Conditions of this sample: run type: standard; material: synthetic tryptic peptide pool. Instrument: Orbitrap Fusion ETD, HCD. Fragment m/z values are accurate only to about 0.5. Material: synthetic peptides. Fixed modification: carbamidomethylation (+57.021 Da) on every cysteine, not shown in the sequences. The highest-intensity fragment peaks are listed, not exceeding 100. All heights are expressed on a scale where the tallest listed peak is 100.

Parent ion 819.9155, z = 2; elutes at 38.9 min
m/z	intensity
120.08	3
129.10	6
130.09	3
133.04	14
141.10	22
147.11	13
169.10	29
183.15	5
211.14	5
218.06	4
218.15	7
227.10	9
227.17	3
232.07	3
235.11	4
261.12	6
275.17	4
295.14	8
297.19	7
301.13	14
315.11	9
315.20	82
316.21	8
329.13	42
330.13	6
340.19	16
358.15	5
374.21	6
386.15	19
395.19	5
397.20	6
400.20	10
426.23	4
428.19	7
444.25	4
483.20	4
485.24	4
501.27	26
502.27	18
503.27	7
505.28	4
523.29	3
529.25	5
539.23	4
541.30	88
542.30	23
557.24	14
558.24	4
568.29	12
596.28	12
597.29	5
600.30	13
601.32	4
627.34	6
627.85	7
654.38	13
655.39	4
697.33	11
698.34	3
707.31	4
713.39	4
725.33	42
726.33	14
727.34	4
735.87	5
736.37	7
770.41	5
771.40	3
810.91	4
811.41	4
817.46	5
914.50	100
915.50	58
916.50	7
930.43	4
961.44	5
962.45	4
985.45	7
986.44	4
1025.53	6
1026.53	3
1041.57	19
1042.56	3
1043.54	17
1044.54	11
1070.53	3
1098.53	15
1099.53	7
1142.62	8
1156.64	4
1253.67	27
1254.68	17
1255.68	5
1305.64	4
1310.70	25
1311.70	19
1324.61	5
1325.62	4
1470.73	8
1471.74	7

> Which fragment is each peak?
* 147.11 = y_1 +K
* 218.15 = y_2 +A
* 315.20 = y_3 +P
* 444.25 = y_4 +E
* 541.30 = y_5 +P
* 654.38 = y_6 +L
* 817.46 = y_7 +Y
* 914.50 = y_8 +P
* 1043.54 = y_9 +E
* 1156.64 = y_10 +L
* 1253.67 = y_11 +P
* 627.34 = y_11²⁺
* 1310.70 = y_12 +G
* 1470.73 = y_13 +C
* 735.87 = y_13²⁺
* 169.10 = b_2 +PA
* 329.13 = b_3 +C
* 386.15 = b_4 +G
* 483.20 = b_5 +P
* 596.28 = b_6 +L
* 725.33 = b_7 +E
* 985.45 = b_9 +PY
* 1098.53 = b_10 +L
* 1324.61 = b_12 +PE
* 129.10 = y_1-H2O
* 297.19 = y_3-H2O
* 426.23 = y_4-H2O
* 523.29 = y_5-H2O
* 400.20 = y_7-H2O²⁺
* 1025.53 = y_9-H2O
* 707.31 = b_7-H2O
* 141.10 = a_2
* 301.13 = a_3
* 358.15 = a_4
* 568.29 = a_6
* 697.33 = a_7
* 1070.53 = a_10
* 810.91 = precursor-H2O²⁺
* 542.30 = y_5+i
* 597.29 = b_6+i
* 655.39 = y_6+i
* 726.33 = b_7+i
* 915.50 = y_8+i
* 986.44 = b_9+i
* 1044.54 = y_9+i
* 1099.53 = b_10+i
* 1254.68 = y_11+i
* 1311.70 = y_12+i
* 1325.62 = b_12+i
* 1471.74 = y_13+i

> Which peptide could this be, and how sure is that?
PACGPLEPYLPEPAK
Conf.: 90%